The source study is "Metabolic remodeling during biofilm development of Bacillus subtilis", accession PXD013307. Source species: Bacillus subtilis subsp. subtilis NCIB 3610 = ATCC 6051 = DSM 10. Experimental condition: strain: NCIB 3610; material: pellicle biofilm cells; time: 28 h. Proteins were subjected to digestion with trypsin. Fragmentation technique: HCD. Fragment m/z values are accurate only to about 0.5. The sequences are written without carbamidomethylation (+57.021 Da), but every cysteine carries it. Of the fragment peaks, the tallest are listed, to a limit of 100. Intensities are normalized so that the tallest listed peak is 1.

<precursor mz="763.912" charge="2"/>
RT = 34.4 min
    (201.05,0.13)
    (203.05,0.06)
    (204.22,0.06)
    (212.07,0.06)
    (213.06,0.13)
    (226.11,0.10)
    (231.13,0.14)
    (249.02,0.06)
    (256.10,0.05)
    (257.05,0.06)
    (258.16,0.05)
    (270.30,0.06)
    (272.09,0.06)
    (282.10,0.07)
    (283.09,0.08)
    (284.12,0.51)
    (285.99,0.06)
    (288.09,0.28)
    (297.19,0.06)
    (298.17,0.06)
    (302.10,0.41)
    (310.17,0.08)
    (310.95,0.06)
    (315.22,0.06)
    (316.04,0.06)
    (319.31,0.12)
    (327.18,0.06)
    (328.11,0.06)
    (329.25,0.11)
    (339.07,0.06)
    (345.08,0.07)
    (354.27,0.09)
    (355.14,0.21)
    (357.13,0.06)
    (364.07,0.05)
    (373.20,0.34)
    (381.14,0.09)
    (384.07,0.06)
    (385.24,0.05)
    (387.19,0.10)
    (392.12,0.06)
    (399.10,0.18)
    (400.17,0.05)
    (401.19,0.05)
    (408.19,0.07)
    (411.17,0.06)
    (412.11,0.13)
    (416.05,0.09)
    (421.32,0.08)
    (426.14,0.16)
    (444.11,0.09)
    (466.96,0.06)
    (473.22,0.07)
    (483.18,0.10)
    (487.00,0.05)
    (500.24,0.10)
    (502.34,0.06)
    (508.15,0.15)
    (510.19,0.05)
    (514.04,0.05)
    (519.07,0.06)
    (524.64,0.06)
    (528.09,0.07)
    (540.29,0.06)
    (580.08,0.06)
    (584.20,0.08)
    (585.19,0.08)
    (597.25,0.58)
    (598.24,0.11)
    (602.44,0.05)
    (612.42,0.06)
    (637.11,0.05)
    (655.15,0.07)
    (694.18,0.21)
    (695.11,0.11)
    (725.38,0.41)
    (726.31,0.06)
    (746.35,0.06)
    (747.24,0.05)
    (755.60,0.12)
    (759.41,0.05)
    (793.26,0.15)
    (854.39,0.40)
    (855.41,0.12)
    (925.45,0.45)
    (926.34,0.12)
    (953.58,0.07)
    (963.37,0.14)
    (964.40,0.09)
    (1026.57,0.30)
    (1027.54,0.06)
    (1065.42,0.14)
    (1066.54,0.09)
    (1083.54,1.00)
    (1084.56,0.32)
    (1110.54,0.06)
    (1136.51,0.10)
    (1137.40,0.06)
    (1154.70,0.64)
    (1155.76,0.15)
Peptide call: ATEAAGTAEQPLVLR
Confidence in the match: 98%
Also possible: n/a
Modifications: none | Calculated mass: 1525.8100 Da | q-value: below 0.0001 | Source protein: Glycogen biosynthesis protein GlgD (glgD, P39124) | Order taken from the database: A1-E3, L14-R15
Fragment annotation:
m/z 284.12: b3-H2O+
m/z 288.09: y2+
m/z 302.10: b3+
m/z 345.08: a4+
m/z 355.14: b4-H2O+
m/z 373.20: b4+
m/z 387.19: y3+
m/z 416.05: a5+
m/z 426.14: b5-H2O+
m/z 444.11: b5+
m/z 473.22: a6+
m/z 483.18: b6-H2O+
m/z 500.24: y4+
m/z 584.20: b7-H2O+
m/z 597.25: y5+
m/z 598.24: y5+ isotope
m/z 655.15: b8-H2O+
m/z 725.38: y6+
m/z 726.31: y6+ isotope
m/z 854.39: y7+
m/z 855.41: y7+ isotope
m/z 925.45: y8+
m/z 926.34: y8+ isotope
m/z 1026.57: y9+
m/z 1083.54: y10+
m/z 1084.56: y10+ isotope
m/z 1154.70: y11+
m/z 1155.76: y11+ isotope